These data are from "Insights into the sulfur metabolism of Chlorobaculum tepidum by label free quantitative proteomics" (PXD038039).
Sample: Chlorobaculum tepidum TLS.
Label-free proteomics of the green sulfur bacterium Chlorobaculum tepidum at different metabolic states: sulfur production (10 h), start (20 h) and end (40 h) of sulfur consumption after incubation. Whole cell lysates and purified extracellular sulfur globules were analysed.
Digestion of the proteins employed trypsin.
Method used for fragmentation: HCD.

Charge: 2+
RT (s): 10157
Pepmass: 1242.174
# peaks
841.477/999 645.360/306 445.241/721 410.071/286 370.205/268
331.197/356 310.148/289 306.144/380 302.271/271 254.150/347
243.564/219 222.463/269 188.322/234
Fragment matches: 331.197 -> y(3) +PSK, 445.241 -> y(4) +N, 645.360 -> y(6) +TV, 841.477 -> y(8) +PV, 254.150 -> b(3)-H2O, 306.144 -> int SAF
Top candidate: ISAFVQLQLEEAEALPVTVNPSK
Assignment confidence: 60%
Other possibilities: another sequence or form (prob. 40%)
Precursor neutral mass: 2482.333 Da